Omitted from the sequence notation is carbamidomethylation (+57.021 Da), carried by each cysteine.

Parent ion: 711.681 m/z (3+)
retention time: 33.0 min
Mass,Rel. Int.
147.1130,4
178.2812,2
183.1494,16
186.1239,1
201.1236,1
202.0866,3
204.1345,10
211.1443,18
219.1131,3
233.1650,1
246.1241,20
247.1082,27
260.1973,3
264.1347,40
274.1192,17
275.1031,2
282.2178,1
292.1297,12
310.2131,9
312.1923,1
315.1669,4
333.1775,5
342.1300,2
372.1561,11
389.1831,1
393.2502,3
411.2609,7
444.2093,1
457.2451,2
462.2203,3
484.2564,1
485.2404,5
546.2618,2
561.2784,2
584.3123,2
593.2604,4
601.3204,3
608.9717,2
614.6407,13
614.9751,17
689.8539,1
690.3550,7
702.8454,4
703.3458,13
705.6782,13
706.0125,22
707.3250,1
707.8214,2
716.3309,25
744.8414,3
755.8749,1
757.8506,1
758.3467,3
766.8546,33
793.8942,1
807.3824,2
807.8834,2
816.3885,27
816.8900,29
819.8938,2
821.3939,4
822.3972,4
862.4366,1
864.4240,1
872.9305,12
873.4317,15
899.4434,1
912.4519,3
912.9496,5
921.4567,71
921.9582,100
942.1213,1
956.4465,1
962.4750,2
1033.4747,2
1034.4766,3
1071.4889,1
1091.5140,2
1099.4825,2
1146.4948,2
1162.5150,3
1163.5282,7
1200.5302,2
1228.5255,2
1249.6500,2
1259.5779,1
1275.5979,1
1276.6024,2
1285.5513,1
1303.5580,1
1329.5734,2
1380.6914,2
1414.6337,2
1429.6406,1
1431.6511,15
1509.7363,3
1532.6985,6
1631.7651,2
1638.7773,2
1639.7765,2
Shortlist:
* QYPLVTPNEERNVMEEGK (prob. 99%)
PTMs: none; Chemical formula: C91H145N25O32S; Calculated monoisotopic mass: 2132.0208 Da; Backbone bonds with an ion: 12 of 17; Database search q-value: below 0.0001; Protein: Coatomer subunit beta' (COPB2, P35606); Organism: Homo sapiens; Neutral mass: 2132.021 Da
Peak annotations: y1 147.1130 | PL-CO internal 183.1494 | y2-H2O 186.1239 | VT internal 201.1236 | y2 204.1345 | PL internal 211.1443 | a2 264.1347 | b2-H2O 274.1192 | b2-NH3 275.1031 | b2 292.1297 | PLV internal 310.2131 | y3-H2O 315.1669 | y3 333.1775 | b3-NH3 372.1561 | b3 389.1831 | PLVT internal 411.2609 | y4-H2O 444.2093 | y4 462.2203 | b4-H2O 484.2564 | b4-NH3 485.2404 | y9++ 546.2618 | b5-NH3 584.3123 | y5 593.2604 | y16+++ 614.6407 | y16+++ M+1 614.9751 | prec-H2O+++ 705.6782 | prec-NH3+++ 706.0125 | y12-H2O++ 707.3250 | y12-NH3++ 707.8214 | y12++ 716.3309 | y13-H2O++ 757.8506 | y13-NH3++ 758.3467 | y13++ 766.8546 | y14-H2O++ 807.3824 | y14-NH3++ 807.8834 | y14++ 816.3885 | y14++ M+1 816.8900 | y15-NH3++ 864.4240 | y15++ 872.9305 | y15++ M+1 873.4317 | y16-H2O++ 912.4519 | y16-NH3++ 912.9496 | y16++ 921.4567 | y16++ M+1 921.9582 | b16-H2O++ 956.4465 | y8 962.4750 | y9 1091.5140 | y12-NH3 1414.6337 | y12 1431.6511 | y13 1532.6985 | y14 1631.7651

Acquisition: The study covers Homo sapiens and Mus musculus. The sample: genotype: JMJD5 wild type. Peptides were generated by digestion with trypsin. For these measurements the instrument was Orbitrap Fusion Lumos and fragmentation was done by HCD.